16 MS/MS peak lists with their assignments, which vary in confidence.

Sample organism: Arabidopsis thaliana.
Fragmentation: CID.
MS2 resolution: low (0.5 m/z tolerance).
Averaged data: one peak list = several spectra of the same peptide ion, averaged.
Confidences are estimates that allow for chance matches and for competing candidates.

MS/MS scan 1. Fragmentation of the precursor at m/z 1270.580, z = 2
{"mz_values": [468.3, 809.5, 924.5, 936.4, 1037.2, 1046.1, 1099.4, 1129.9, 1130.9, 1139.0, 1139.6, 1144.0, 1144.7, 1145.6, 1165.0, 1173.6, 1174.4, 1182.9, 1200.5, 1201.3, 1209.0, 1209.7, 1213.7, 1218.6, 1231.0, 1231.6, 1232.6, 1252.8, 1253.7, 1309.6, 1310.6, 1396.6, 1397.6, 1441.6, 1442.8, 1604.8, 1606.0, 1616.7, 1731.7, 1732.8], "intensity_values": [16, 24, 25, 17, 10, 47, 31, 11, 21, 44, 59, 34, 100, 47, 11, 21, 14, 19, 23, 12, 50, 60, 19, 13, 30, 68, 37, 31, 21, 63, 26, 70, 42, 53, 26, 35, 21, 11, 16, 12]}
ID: [iTRAQ8plex]-YGANVDGYSPIYNENEWSAS (confidence 90%)
Modified residues: an iTRAQ 8-plex tag on the N-terminus
Theoretical neutral mass: 2539.1446 Da
Cleavages seen: 7 of 19
Fragment assignments: 468.3 (b(1)), 809.5 (b(5)), 924.5 (b(6)), 936.4 (y(8)), 1099.4 (y(9)), 1144.7 (b(8)), 1145.6 (b(8) 13C), 1213.7 (b(9)-H2O), 1231.6 (b(9)), 1232.6 (b(9) 13C), 1309.6 (y(11)), 1310.6 (y(11) 13C), 1396.6 (y(12)), 1397.6 (y(12) 13C), 1441.6 (b(11)), 1442.8 (b(11) 13C), 1604.8 (b(12)), 1606.0 (b(12) 13C), 1616.7 (y(14)), 1731.7 (y(15)), 1732.8 (y(15) 13C)

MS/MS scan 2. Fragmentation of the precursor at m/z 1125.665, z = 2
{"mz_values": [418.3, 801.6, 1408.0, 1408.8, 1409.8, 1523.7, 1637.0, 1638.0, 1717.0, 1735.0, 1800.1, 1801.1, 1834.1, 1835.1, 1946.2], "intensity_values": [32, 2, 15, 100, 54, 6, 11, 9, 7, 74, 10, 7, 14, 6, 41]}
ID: [iTRAQ8plex]-LVPLDLGNRPAWYK[iTRAQ8plex] (confidence 90%)
Modified residues: an iTRAQ 8-plex tag on the N-terminus and an iTRAQ 8-plex tag on K14
Theoretical neutral mass: 2249.3146 Da
Cleavages seen: 4 of 13
Fragment assignments: 418.3 (b(1)), 1408.8 (y(9)), 1409.8 (y(9) 13C), 1523.7 (y(10)), 1637.0 (y(11) or b(12)), 1717.0 (y(12)-NH3), 1800.1 (b(13)), 1801.1 (b(13) 13C)

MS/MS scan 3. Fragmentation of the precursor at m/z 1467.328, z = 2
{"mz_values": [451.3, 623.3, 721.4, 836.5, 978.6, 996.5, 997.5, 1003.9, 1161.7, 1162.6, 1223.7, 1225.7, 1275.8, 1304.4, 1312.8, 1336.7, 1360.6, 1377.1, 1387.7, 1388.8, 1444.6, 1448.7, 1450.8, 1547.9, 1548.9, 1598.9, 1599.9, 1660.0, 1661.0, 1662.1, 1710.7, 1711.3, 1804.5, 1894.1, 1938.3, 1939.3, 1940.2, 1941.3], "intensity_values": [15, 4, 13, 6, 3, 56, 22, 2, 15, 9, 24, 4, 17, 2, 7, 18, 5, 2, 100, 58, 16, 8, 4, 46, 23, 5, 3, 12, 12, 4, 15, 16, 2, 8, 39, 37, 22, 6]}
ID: [iTRAQ8plex]-TEWLPTEIIPIINIPEFGDK[iTRAQ8plex] (confidence 90%)
Modified residues: an iTRAQ 8-plex tag on the N-terminus and an iTRAQ 8-plex tag on K20
Theoretical neutral mass: 2932.6411 Da
Cleavages seen: 9 of 19
Fragment assignments: 451.3 (y(1)), 623.3 (y(3)), 721.4 (b(3)), 978.6 (y(6)-H2O), 996.5 (y(6)), 997.5 (y(6) 13C), 1161.7 (b(7)), 1162.6 (b(7) 13C), 1223.7 (y(8)), 1336.7 (y(9)), 1387.7 (b(9)), 1388.8 (b(9) 13C), 1660.0 (y(12)), 1661.0 (y(12) 13C), 1710.7 (b(12)), 1938.3 (b(14)), 1939.3 (b(14) 13C)

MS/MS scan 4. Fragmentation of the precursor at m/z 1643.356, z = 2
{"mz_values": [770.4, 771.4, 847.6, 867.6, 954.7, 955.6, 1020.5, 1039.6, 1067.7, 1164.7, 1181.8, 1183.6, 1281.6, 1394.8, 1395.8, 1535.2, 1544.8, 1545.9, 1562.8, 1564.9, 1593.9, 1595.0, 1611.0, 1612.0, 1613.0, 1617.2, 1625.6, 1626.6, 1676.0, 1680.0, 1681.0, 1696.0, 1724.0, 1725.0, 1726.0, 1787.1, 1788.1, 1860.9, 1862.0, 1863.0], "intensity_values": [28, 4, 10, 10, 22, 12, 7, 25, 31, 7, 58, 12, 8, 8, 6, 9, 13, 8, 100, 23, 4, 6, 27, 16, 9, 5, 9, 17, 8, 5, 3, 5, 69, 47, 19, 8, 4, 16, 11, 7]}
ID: [iTRAQ8plex]-QEAHLALNPFGQIPALEDGDLTLFESR (confidence 90%)
Modified residues: an iTRAQ 8-plex tag on the N-terminus
Theoretical neutral mass: 3284.6984 Da
Cleavages seen: 9 of 26
Fragment assignments: 770.4 (b(4)), 771.4 (b(4) 13C), 847.6 (y(7)-H2O), 954.7 (b(6)), 955.6 (b(6) 13C), 1020.5 (y(9)-NH3), 1039.6 (a(7)), 1067.7 (b(7)), 1164.7 (b(8)-NH3), 1181.8 (b(8)), 1281.6 (y(11)), 1394.8 (y(12)), 1395.8 (y(12) 13C), 1544.8 (y(14)-H2O), 1545.9 (y(14)-H2O 13C), 1562.8 (y(14)), 1593.9 (b(12)-NH3), 1611.0 (b(12)), 1612.0 (b(12) 13C), 1676.0 (y(15)), 1696.0 (a(13)), 1724.0 (b(13)), 1725.0 (b(13) 13C), 1787.1 (y(16)-NH3), 1788.1 (y(16)-NH3 13C), 1860.9 (y(17)), 1862.0 (y(17) 13C)

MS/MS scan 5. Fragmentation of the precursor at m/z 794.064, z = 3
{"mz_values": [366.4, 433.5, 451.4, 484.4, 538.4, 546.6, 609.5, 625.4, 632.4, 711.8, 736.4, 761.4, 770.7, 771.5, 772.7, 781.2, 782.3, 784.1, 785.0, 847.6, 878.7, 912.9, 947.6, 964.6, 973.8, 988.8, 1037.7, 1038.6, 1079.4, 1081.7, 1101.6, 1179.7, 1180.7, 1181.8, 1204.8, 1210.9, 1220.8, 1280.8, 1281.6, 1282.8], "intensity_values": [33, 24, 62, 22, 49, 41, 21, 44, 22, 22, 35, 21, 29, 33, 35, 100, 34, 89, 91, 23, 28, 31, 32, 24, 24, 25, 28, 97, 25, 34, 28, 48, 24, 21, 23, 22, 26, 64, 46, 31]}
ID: [iTRAQ8plex]-QLPGESDQ[Deamidated]DFADFSSK[iTRAQ8plex] (confidence 80%); alternatively [iTRAQ8plex]-Q[Deamidated]LPGESDQDFADFSSK[iTRAQ8plex] (confidence 10%)
Fragment assignments, assuming the first: 433.5 (b(1)), 451.4 (y(1)), 538.4 (y(2)), 546.6 (b(2)), 625.4 (y(3)), 711.8 (b(10)++), 772.7 (y(4)), 878.7 (b(13)++), 912.9 (b(14)-H2O++), 1220.8 (y(8))

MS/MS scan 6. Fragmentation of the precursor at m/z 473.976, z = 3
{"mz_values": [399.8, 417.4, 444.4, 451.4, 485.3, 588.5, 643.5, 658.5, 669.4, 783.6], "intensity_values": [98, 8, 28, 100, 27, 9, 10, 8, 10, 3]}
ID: [iTRAQ8plex]-VLPALNGK[iTRAQ8plex] (confidence 60%); alternatively something else (confidence 40%)
Fragment assignments: 399.8 (b(5)++), 451.4 (y(1)), 485.3 (b(7)++)

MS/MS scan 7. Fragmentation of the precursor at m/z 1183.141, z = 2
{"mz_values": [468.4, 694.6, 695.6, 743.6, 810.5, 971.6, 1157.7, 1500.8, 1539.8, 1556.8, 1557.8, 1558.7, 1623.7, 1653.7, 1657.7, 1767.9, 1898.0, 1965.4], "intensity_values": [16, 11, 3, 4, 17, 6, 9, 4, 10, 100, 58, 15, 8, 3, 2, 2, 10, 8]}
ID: [iTRAQ8plex]-YIIDGPNMSVNDIIDILR (confidence 90%)
Modified residues: an iTRAQ 8-plex tag on the N-terminus
Theoretical neutral mass: 2364.2666 Da
Cleavages seen: 6 of 17
Fragment assignments: 468.4 (b(1)), 694.6 (b(3)), 695.6 (b(3) 13C), 971.6 (y(8)), 1157.7 (y(10)), 1539.8 (y(14)-NH3), 1556.8 (y(14)), 1557.8 (y(14) 13C), 1623.7 (b(12)), 1653.7 (y(15)-H2O), 1767.9 (y(16)-NH3), 1898.0 (y(17))

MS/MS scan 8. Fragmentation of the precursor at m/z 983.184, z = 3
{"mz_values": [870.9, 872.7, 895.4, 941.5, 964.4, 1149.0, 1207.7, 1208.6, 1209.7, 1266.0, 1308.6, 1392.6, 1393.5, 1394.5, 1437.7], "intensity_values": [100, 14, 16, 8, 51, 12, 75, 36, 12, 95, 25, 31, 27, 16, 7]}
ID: [iTRAQ8plex]-LASSQTEADK[iTRAQ8plex]WVQENVQSYR (confidence 90%)
Modified residues: an iTRAQ 8-plex tag on the N-terminus and an iTRAQ 8-plex tag on K10
Theoretical neutral mass: 2946.5297 Da
Cleavages seen: 6 of 19
Fragment assignments: 870.9 (y(11)++), 895.4 (y(7)), 964.4 (y(13)++), 1149.0 (b(15)++), 1207.7 (b(9)), 1208.6 (b(9) 13C), 1266.0 (y(19)++), 1308.6 (y(10))

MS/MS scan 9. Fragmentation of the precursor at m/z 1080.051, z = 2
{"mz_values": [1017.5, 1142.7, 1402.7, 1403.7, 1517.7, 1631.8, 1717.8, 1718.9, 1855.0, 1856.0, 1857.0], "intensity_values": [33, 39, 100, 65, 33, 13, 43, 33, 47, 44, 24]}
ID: [iTRAQ8plex]-HSIDMETPVLEDALER (confidence 90%)
Modified residues: an iTRAQ 8-plex tag on the N-terminus
Theoretical neutral mass: 2158.0883 Da
Cleavages seen: 4 of 15
Fragment assignments: 1017.5 (b(6)), 1142.7 (y(10)), 1402.7 (y(12)), 1403.7 (y(12) 13C), 1517.7 (y(13)), 1717.8 (y(15)), 1718.9 (y(15) 13C)

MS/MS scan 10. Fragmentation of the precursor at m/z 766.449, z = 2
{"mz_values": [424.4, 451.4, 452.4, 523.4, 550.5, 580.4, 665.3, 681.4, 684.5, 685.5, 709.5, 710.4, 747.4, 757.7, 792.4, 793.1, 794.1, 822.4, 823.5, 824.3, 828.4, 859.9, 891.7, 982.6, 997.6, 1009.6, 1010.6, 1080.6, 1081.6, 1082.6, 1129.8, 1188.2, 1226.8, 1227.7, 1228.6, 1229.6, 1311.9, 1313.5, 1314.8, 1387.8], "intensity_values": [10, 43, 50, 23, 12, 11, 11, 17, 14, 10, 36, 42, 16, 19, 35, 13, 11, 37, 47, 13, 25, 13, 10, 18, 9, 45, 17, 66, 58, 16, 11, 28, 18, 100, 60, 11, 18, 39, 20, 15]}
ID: [iTRAQ8plex]-FAWLC[Carbamidomethyl]VK[iTRAQ8plex] (confidence 99%)
Modified residues: an iTRAQ 8-plex tag on the N-terminus, carbamidomethylation on C5 and an iTRAQ 8-plex tag on K7
Theoretical neutral mass: 1530.8842 Da
Cleavages seen: 6 of 6
Fragment assignments: 424.4 (a(1)), 451.4 (y(1)), 452.4 (b(1)), 523.4 (b(2)), 550.5 (y(2)), 681.4 (a(3)), 709.5 (b(3)), 710.4 (y(3)), 757.7 (precursor-H2O++), 822.4 (b(4)), 823.5 (y(4)), 824.3 (y(4) 13C), 982.6 (b(5)), 1009.6 (y(5)), 1010.6 (y(5) 13C), 1080.6 (y(6))

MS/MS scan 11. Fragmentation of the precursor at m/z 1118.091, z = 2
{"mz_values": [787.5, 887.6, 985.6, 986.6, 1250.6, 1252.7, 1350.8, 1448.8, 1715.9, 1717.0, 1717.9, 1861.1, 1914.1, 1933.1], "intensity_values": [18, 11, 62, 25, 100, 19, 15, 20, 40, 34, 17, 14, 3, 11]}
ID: [iTRAQ8plex]-AGSPGIVVPQAGFVSMEER (confidence 60%); alternatively something else (confidence 40%)
Fragment assignments: 787.5 (b(6)), 985.6 (b(8)), 986.6 (b(8) 13C), 1250.6 (y(11)), 1448.8 (y(13)), 1715.9 (y(16)), 1717.0 (y(16) 13C), 1914.1 (b(17)-H2O)

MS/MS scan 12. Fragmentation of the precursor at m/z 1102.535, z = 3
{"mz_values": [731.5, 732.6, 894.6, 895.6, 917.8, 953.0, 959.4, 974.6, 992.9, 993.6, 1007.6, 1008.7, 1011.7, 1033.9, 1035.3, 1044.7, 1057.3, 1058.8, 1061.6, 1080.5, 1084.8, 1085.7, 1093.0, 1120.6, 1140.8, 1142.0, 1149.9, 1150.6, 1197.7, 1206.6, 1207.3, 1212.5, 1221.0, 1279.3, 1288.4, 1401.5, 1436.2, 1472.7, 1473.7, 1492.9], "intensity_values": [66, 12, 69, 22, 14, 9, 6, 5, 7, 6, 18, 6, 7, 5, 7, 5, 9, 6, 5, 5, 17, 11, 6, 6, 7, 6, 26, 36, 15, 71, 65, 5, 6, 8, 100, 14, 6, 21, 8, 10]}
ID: [iTRAQ8plex]-WNYDGSSTGQ[Deamidated]APGEDSEVILYPQAIFR (confidence 70%); alternatively [iTRAQ8plex]-WN[Deamidated]YDGSSTGQAPGEDSEVILYPQAIFR (confidence 20%)
Fragment assignments, assuming the first: 731.5 (y(6)), 732.6 (y(6) 13C), 894.6 (y(7)), 895.6 (y(7) 13C), 917.8 (y(16)++), 953.0 (y(17)++), 1007.6 (y(8)), 1084.8 (b(18)-H2O++), 1120.6 (y(9)), 1149.9 (b(19)++), 1197.7 (b(20)-H2O++ or b(8)-H2O), 1206.6 (b(20)++), 1279.3 (b(21)-H2O++), 1288.4 (b(21)++), 1401.5 (b(10)), 1436.2 (b(24)++), 1472.7 (b(11)), 1473.7 (b(11) 13C), 1492.9 (b(25)++)

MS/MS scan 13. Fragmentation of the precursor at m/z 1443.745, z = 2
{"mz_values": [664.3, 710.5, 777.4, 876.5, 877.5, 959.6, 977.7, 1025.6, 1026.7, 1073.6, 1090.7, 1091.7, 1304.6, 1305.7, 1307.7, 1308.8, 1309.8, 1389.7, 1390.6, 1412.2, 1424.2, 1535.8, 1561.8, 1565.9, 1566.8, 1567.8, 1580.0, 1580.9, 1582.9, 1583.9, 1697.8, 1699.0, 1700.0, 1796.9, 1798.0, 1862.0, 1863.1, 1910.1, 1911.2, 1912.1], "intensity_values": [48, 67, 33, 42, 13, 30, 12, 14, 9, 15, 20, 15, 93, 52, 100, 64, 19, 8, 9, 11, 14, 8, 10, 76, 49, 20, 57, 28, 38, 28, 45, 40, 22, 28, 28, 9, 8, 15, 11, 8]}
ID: [iTRAQ8plex]-DEDIVTLVDQFPGQSIDFFGALR (confidence 90%)
Modified residues: an iTRAQ 8-plex tag on the N-terminus
Theoretical neutral mass: 2885.4754 Da
Cleavages seen: 10 of 22
Fragment assignments: 664.3 (b(3)), 710.5 (y(6)), 777.4 (b(4)), 876.5 (b(5)), 877.5 (b(5) 13C), 959.6 (b(6)-H2O), 977.7 (b(6)), 1025.6 (y(9)), 1026.7 (y(9) 13C), 1073.6 (b(7)-NH3), 1090.7 (b(7)), 1091.7 (b(7) 13C), 1304.6 (b(9)), 1305.7 (b(9) 13C), 1307.7 (y(12)), 1308.8 (y(12) 13C), 1561.8 (b(11)-H2O), 1580.0 (b(11)), 1580.9 (b(11) 13C), 1582.9 (y(14)), 1583.9 (y(14) 13C), 1697.8 (y(15)), 1796.9 (y(16)), 1798.0 (y(16) 13C), 1862.0 (b(14)), 1863.1 (b(14) 13C), 1910.1 (y(17)), 1911.2 (y(17) 13C)

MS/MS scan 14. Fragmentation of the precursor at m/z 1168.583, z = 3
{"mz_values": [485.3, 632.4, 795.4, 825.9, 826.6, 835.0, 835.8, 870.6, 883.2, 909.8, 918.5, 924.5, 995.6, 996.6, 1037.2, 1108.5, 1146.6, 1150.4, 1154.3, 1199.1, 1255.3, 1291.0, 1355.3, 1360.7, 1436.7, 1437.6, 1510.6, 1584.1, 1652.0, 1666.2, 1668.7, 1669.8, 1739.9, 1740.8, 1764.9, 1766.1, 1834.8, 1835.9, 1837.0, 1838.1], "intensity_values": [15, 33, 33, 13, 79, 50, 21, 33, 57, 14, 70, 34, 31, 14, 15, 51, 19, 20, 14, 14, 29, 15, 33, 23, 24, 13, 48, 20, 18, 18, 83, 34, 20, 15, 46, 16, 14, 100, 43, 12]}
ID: [iTRAQ8plex]-VAETADSPATLQYLAPYTGAALAEYFM[Oxidation]YR (confidence 90%)
Modified residues: an iTRAQ 8-plex tag on the N-terminus and oxidation on M27
Theoretical neutral mass: 3502.7273 Da
Cleavages seen: 12 of 28
Fragment assignments: 485.3 (y(3)), 632.4 (y(4)), 795.4 (y(5)), 825.9 (y(14)-H2O++), 835.0 (y(14)++), 870.6 (y(15)++), 883.2 (b(14)++), 909.8 (b(15)-H2O++), 918.5 (b(15)++), 924.5 (y(6)), 995.6 (y(7)), 996.6 (y(7) 13C), 1108.5 (y(8)), 1146.6 (b(9)), 1154.3 (b(20)-H2O++), 1199.1 (b(21)++), 1255.3 (b(22)++), 1291.0 (b(23)++), 1355.3 (b(24)++), 1360.7 (b(11)), 1436.7 (b(25)++), 1510.6 (b(26)++), 1584.1 (b(27)++), 1652.0 (b(13)), 1668.7 (y(14)), 1669.8 (y(14) 13C), 1739.9 (y(15)), 1740.8 (y(15) 13C), 1764.9 (b(14)), 1834.8 (y(16)-H2O), 1835.9 (b(15)), 1837.0 (b(15) 13C)

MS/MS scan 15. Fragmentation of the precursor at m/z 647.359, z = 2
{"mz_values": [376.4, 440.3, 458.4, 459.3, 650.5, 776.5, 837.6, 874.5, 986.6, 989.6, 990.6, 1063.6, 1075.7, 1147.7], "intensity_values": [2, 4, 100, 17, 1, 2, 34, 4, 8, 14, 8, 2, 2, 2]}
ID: [iTRAQ8plex]-VVFADPEGR (confidence 90%)
Modified residues: an iTRAQ 8-plex tag on the N-terminus
Theoretical neutral mass: 1292.7032 Da
Cleavages seen: 2 of 8
Fragment assignments: 376.4 (a(1)), 440.3 (y(4)-H2O), 458.4 (y(4)), 459.3 (y(4) 13C), 650.5 (b(3))

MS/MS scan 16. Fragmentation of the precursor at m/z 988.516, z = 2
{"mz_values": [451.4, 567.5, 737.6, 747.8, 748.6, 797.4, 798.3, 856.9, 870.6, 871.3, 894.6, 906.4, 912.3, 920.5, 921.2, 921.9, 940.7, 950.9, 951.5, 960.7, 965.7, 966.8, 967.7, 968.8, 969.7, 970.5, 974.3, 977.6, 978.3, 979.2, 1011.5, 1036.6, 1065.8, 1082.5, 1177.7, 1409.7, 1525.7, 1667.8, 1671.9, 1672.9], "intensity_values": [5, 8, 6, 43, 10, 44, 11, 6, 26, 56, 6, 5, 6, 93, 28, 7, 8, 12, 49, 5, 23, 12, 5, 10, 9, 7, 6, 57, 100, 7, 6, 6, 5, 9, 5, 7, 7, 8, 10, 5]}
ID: [iTRAQ8plex]-FDELMAAANEEK[iTRAQ8plex] (confidence 90%)
Modified residues: an iTRAQ 8-plex tag on the N-terminus and an iTRAQ 8-plex tag on K12
Theoretical neutral mass: 1975.0182 Da
Cleavages seen: 5 of 11
Fragment assignments: 451.4 (y(1)), 567.5 (b(2)), 894.6 (y(5)), 940.7 (b(5)), 965.7 (y(6)), 966.8 (y(6) 13C), 1011.5 (b(6)), 1036.6 (y(7)), 1082.5 (b(7)), 1409.7 (y(10)), 1525.7 (b(11))